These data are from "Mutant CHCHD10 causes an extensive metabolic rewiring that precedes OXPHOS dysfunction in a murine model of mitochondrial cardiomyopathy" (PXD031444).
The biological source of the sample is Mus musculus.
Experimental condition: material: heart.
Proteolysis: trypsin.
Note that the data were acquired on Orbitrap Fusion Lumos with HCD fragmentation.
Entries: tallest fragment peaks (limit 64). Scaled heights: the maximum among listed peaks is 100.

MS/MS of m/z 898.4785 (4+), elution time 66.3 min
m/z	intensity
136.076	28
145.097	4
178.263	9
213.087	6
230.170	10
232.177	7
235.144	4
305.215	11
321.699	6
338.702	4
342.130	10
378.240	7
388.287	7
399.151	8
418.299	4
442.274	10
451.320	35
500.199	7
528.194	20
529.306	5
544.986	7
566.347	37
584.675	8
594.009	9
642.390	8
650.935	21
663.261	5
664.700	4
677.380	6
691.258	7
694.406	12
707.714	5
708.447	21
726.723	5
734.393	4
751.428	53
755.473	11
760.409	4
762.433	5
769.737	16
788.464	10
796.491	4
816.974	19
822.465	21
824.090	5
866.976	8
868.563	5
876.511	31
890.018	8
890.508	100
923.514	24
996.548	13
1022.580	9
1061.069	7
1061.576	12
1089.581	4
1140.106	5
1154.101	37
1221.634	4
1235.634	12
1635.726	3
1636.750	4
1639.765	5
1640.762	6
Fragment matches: 136.076 -> Y immonium | 213.087 -> internal PD | 305.215 -> tag ion | 321.699 -> b3 2+ | 338.702 -> y3-H2O 2+ | 342.130 -> internal PDE | 378.240 -> b4 2+ | 399.151 -> internal PDEG | 442.274 -> b1 | 451.320 -> y1 | 528.194 -> internal PDEGE | 529.306 -> b2 | 544.986 -> b9 3+ | 566.347 -> y2 | 594.009 -> b10 3+ | 642.390 -> b3 | 650.935 -> b6 2+ | 664.700 -> b12 3+ | 677.380 -> y3-NH3 | 691.258 -> internal PDEGEY | 694.406 -> y3 | 707.714 -> b13 3+ | 708.447 -> b7 2+ | 726.723 -> b14 3+ | 751.428 -> y4 | 755.473 -> b4 | 769.737 -> b15 3+ | 788.464 -> b8 2+ | 816.974 -> b9 2+ | 822.465 -> y5 | 824.090 -> b16 3+ | 868.563 -> b5 | 890.508 -> b10 2+ | 923.514 -> y6 | 996.548 -> b12 2+ | 1022.580 -> y7 | 1061.069 -> b13 2+ | 1061.576 -> b13 2+ isotope | 1089.581 -> b14 2+ | 1154.101 -> b15 2+ | 1235.634 -> b16 2+
Putative peptide: (+304.21)-HSLIIK(+304.21)DC(+57.02)GFPDEGEYVVTAGQDK(+304.21)
Certainty: near certain
Close rivals: none
Molecular formula: C141[13C]21H255N33[15N]6O49S
Monoisotopic mass: 3589.8908 Da
Mass error: -1.6 ppm
Matched intensity: 81%
Backbone bonds with an ion: 22 of 23
Taxon: Mus musculus
Observed mass: 3589.885 Da